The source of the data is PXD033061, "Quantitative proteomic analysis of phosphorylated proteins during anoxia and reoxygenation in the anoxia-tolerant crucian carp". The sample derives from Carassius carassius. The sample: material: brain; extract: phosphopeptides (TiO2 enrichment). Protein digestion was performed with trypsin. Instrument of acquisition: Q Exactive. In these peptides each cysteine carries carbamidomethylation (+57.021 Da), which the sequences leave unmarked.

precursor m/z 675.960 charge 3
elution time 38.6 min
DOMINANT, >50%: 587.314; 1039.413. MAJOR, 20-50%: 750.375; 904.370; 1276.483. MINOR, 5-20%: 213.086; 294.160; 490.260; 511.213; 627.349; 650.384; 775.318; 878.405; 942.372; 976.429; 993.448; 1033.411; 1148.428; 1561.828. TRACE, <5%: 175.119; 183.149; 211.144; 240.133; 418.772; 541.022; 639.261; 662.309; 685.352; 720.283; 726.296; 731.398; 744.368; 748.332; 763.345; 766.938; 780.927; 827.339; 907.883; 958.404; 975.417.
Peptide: DTERGSEEEDQYPSLDR
Assignment confidence: confident
Other possibilities: none in contention
Modified residues: none; Formula: C81H124N24O37; Explained intensity: 56%; Protein: Microtubule-associated protein 1B-like isoform X1 (LOC113066880, A0A6P6ME03); Stretches of unproven order: D1-E7, S14-D16
What each peak is: {"175.119": "y1+", "490.260": "y4+", "587.314": "y5+", "294.160": "y5++", "750.375": "y6+", "993.448": "y8+", "775.318": "b7+", "904.370": "b8+", "1033.411": "b9+", "1148.428": "b10+", "1276.483": "b11+", "720.283": "b12++", "976.429": "y8-NH3+"}